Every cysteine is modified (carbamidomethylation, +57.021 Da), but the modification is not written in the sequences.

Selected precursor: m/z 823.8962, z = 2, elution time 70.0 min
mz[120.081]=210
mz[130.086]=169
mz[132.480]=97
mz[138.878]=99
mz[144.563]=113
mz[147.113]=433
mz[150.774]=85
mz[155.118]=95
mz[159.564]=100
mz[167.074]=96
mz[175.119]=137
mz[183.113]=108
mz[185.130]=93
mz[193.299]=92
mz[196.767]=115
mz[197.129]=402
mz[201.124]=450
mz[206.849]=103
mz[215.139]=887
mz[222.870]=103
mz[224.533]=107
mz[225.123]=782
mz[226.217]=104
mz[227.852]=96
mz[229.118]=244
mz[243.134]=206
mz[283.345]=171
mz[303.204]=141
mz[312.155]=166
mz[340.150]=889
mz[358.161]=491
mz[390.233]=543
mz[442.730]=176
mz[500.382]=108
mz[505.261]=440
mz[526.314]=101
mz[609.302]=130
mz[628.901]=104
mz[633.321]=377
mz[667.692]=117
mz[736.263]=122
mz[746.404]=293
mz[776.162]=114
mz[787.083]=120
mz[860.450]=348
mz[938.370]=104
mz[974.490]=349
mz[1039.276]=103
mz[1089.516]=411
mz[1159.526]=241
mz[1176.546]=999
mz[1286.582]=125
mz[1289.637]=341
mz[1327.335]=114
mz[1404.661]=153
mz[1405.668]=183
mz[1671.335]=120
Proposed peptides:
1. ELDLSDNNLQDSGVK (confidence 99%)
Theoretical neutral mass: 1645.7795 Da
Precursor mass error: -1.0 ppm
Bond coverage: 12 of 14
Precursor neutral mass: 1645.778 Da
Order not fixed by the main ion series: E1-L2, G13-V14
Assignments: 147.113 (y(1)), 303.204 (y(3)), 390.233 (y(4)), 505.261 (y(5)), 633.321 (y(6)), 746.404 (y(7)), 860.450 (y(8)), 974.490 (y(9)), 1089.516 (y(10)), 1176.546 (y(11)), 1289.637 (y(12)), 1404.661 (y(13)), 243.134 (b(2)), 358.161 (b(3)), 130.086 (y(1)-NH3), 1159.526 (y(11)-NH3), 225.123 (b(2)-H2O), 340.150 (b(3)-H2O), 215.139 (a(2)), 183.113 (int(LS-H2O)), 201.124 (int(LS)), 229.118 (int(LD)), 1405.668 (y(13) M+1)

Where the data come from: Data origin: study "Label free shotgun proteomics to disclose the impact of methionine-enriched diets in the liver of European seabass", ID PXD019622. The sample was taken from Dicentrarchus labrax. Experimental condition: material: liver; time: 85 days of feeding. Proteolytic enzyme: trypsin. Spectra were acquired on Q Exactive.